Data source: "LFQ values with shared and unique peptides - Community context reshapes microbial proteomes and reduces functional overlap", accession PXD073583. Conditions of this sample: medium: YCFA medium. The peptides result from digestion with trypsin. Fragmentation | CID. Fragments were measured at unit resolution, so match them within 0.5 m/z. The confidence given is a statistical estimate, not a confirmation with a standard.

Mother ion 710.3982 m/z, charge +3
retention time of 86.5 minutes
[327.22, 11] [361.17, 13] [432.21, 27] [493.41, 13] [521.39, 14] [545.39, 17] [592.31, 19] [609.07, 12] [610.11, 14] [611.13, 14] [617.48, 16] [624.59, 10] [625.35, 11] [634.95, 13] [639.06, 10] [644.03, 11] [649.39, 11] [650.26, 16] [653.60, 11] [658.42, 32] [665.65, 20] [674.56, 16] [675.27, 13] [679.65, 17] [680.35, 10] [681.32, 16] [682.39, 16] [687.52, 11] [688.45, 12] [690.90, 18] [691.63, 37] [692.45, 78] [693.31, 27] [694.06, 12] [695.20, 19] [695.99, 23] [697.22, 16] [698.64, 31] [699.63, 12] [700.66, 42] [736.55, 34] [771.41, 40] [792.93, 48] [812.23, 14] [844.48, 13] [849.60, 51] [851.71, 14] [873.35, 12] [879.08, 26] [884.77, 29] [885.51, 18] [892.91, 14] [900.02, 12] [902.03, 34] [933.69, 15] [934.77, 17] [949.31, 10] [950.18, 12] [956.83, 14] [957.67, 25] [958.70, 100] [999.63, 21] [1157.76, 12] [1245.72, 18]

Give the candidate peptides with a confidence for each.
{"NVLTSSEIQSADIIILAVDK": "confident"}

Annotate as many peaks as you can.
y3 = 361.17, y4 = 432.21, y5 = 545.39, y6 = 658.42, y7 = 771.41, y9 = 999.63, y11 = 1157.76, y16(2+) = 851.71, y17(2+) = 902.03, y18(2+) = 958.70, b3 = 327.22, b8 = 844.48, b12 = 1245.72, b14(2+) = 736.55, b15(2+) = 792.93, b16(2+) = 849.60, b18(2+) = 934.77, b10-18(2+) = 521.39

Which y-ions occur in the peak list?
y3, y4, y5, y6, y7, y9, y11, y16, y17 and y18.

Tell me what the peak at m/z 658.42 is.
The peak at m/z 658.42 is assigned to y6, which represents the last 6 residues (ILAVDK), charge 1+.

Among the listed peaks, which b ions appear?
b3, b8, b12, b14, b15, b16 and b18.